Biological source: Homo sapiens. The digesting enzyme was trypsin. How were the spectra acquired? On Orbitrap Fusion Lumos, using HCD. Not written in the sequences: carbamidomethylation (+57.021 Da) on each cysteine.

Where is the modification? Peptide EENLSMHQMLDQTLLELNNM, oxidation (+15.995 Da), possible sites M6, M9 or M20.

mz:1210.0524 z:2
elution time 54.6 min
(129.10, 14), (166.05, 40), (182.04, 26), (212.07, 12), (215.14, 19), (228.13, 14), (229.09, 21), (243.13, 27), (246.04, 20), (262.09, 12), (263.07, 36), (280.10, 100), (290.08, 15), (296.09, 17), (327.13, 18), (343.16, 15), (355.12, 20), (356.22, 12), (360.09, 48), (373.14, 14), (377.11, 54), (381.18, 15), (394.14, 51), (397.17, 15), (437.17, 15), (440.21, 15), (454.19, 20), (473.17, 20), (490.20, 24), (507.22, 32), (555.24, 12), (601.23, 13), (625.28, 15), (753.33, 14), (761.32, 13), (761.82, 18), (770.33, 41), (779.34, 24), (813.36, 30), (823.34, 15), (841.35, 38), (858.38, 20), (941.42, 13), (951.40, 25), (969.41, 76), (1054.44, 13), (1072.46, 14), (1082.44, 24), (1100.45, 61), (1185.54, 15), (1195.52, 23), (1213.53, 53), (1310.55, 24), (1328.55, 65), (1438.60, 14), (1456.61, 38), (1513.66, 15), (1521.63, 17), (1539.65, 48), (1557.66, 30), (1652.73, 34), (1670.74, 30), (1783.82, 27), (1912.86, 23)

The peptide is EENLSMHQMLDQTLLELNNM[+15.9949]; the site is M20. y2 at 280.10, b9 at 1100.45 and b11 at 1328.55 can be explained by M20 but not by M9. Looking at y2 at 280.10, b8 at 969.41 and b11 at 1328.55, the match is with M20, not with M6.

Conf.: 0.99
Peak identities:
166.05	y1
215.14	TL internal
228.13	NL internal
229.09	NN internal
243.13	LE internal
262.09	y2-18
263.07	y2-17
280.10	y2
355.12	b3-18
356.22	LLE internal
373.14	b3
377.11	y3-17
394.14	y3
397.17	MHQ internal
490.20	y4-17
507.22	y4
555.24	b5-18
770.33	b13-18^2
779.34	b13^2
823.34	b7-18
841.35	b7
951.40	b8-18
969.41	b8
1072.46	a9
1082.44	b9-18
1100.45	b9
1185.54	a10
1195.52	b10-18
1213.53	b10
1310.55	b11-18
1328.55	b11
1438.60	b12-18
1456.61	b12
1539.65	b13-18
1557.66	b13
1652.73	b14-18
1670.74	b14
1783.82	b15
1912.86	b16